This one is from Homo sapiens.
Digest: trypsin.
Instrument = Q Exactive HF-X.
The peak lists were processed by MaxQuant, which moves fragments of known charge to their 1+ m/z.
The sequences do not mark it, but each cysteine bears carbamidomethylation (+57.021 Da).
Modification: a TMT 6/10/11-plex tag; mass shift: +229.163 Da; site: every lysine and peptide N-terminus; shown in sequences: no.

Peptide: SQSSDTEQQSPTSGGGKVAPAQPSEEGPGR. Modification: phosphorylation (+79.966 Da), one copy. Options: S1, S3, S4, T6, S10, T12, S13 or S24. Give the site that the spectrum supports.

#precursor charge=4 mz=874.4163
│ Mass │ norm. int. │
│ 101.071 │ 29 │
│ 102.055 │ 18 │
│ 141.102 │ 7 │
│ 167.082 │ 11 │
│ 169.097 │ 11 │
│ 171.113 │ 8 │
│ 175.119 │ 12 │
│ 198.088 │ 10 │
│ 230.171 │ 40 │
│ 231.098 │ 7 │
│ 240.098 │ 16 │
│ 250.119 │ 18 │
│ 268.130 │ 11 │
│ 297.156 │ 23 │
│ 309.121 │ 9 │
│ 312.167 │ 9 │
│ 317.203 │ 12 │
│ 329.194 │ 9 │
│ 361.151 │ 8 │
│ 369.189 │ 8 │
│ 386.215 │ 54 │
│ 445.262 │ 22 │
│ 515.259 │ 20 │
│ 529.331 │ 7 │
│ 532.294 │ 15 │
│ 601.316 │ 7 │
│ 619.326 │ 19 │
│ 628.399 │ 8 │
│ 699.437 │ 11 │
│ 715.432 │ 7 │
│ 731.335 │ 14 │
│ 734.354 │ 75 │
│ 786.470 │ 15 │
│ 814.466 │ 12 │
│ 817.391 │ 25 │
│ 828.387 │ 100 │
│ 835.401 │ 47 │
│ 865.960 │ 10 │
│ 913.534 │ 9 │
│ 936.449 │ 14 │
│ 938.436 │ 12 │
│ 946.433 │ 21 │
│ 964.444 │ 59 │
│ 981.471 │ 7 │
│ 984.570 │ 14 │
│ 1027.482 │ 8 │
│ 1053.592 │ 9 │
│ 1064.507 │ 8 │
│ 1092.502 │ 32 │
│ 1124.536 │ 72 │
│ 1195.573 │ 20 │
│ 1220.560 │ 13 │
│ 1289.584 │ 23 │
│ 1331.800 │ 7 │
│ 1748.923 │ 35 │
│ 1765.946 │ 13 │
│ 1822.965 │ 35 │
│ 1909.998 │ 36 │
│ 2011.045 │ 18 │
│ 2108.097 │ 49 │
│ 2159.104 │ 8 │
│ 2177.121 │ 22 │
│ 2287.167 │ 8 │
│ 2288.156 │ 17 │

The evidence from y19 at 2011.045 and y20 at 2108.097 fits S10 and not T12. y18 at 1909.998, y19 at 2011.045 and y20 at 2108.097: consistent with S10, not with S13. Ion evidence (b6 at 835.401, b7 at 964.444 and b9 at 1220.560) fits S10, not T6. S10 bears the modification, and the peptide is SQSSDTEQQS[+79.9663]PTSGGGKVAPAQPSEEGPGR.

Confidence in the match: 95%
Fragment matches: imm(Q) = 101.071, imm(E) = 102.055, AP-CO internal = 141.102, AP internal = 169.097, VA internal = 171.113, y1 = 175.119, cleaved tag = 230.171, TE internal = 231.098, PAQ internal = 297.156, y3-NH3 = 312.167, b1 = 317.203, y3 = 329.194, y4-NH3 = 369.189, y4 = 386.215, b2 = 445.262, y5 = 515.259, GGGK internal = 529.331, b3 = 532.294, b4-H2O = 601.316, b4 = 619.326, y7 = 731.335, b5 = 734.354, b6-H2O = 817.391, y8 = 828.387, b6 = 835.401, a7 = 936.449, y9-H2O = 938.436, b7-H2O = 946.433, b7 = 964.444, y10 = 1027.482, a8 = 1064.507, b8 = 1092.502, y11 = 1124.536, y12 = 1195.573, b9 = 1220.560, b10-H3PO4 = 1289.584, y16-NH3 = 1748.923, y16 = 1765.946, y17 = 1822.965, y18 = 1909.998, y19 = 2011.045, y20 = 2108.097, y21-H3PO4 = 2177.121